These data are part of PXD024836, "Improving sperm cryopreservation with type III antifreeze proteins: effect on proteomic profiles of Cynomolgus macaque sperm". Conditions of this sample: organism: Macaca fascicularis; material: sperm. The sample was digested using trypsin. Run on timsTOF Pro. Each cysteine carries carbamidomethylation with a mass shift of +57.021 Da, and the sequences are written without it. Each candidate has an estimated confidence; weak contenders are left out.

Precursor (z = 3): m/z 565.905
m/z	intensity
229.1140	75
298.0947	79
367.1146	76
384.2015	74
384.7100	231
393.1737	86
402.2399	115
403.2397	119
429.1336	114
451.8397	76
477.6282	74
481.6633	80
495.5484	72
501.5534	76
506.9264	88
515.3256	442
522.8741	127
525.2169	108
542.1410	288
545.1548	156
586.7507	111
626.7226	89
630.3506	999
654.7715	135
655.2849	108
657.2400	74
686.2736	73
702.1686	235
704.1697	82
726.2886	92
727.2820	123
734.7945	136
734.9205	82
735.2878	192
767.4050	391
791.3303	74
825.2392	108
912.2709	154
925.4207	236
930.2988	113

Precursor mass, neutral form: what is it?
1694.693 Da = 3 × (m/z − 1.00728).

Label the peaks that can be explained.
630.3506 (y5+); 515.3256 (y4+); 767.4050 (y6+); 542.1410 (int CHM[Oxidation]D[Dehydrated]); 912.2709 (b7-NH3+); 734.7945 (y11++); 654.7715 (y10++); 402.2399 (y3+); 525.2169 (b4+); 298.0947 (int CH); 229.1140 (int DL); 384.2015 (y6++); 791.3303 (y12++)

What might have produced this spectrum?
NLCHM[Oxidation]D[Dehydrated]CHDLLNR
Certainty: strong, 90%

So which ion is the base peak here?
The peak at m/z 630.3506 belongs to y5+, i.e. the last 5 residues (DLLNR), charge 1+.